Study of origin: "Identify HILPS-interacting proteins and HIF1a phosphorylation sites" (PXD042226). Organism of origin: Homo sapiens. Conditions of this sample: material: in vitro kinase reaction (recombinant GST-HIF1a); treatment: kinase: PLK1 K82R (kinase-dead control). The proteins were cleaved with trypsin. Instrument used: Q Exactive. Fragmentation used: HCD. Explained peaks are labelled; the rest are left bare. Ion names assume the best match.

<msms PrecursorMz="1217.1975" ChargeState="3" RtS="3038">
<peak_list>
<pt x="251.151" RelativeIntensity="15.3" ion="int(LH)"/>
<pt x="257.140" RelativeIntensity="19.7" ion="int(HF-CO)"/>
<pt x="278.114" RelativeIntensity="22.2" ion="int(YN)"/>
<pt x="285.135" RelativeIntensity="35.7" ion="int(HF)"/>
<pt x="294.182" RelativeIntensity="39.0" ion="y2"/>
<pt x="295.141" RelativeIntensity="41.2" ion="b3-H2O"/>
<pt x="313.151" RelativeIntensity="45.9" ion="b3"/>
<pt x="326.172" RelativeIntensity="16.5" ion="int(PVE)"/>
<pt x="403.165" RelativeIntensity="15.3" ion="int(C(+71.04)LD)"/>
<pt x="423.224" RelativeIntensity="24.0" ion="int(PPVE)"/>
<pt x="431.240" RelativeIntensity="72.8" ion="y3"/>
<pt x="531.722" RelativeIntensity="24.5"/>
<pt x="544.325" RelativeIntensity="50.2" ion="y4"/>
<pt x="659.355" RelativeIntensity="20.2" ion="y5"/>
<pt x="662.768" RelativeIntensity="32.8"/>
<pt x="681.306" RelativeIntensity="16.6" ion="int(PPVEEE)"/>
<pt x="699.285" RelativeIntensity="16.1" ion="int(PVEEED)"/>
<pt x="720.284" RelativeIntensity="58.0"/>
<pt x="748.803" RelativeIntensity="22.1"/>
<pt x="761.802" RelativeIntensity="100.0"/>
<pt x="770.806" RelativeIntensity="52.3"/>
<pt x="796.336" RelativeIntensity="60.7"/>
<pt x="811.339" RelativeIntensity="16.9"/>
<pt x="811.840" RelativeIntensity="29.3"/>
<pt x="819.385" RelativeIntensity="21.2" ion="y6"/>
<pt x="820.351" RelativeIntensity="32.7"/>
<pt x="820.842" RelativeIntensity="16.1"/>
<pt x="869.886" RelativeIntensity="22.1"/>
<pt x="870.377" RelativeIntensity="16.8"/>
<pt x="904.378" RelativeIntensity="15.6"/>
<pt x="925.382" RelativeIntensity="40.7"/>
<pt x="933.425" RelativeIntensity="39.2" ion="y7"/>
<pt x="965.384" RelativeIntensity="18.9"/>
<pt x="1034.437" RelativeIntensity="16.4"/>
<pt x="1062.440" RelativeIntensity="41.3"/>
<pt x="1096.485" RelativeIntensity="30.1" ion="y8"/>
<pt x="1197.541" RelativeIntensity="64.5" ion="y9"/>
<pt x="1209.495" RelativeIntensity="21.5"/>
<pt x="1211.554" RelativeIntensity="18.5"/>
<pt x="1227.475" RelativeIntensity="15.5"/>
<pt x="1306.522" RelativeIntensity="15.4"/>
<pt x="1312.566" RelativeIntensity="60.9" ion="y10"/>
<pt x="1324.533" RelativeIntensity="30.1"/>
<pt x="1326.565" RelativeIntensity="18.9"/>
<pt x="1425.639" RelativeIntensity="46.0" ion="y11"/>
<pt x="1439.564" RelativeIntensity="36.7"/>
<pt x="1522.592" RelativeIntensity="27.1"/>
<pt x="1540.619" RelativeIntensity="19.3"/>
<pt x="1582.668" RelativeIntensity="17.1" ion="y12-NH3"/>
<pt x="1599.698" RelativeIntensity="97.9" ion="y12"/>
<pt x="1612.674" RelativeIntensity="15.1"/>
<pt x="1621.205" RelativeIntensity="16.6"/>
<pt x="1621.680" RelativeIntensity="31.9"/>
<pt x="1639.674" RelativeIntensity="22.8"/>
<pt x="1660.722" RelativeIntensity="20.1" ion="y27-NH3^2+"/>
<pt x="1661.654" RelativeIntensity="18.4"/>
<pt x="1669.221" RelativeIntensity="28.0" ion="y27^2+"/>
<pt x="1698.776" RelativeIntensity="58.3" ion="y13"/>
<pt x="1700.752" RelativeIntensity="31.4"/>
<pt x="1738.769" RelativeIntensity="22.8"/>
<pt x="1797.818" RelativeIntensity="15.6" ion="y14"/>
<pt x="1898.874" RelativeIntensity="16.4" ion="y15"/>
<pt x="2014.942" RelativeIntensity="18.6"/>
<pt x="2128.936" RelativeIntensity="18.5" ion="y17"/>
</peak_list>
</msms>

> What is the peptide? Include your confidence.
{"SPQPPVEEEDEHFDDTVVC(+71.04)LDTYNC(+57.02)DLHFK": "90%"}

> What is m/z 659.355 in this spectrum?
m/z 659.355 corresponds to y5, i.e. the last 5 residues (DLHFK), charge 1+.

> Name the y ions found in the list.
y2, y3, y4, y5, y6, y7, y8, y9, y10, y11, y12, y13, y14, y15, y17 and y27.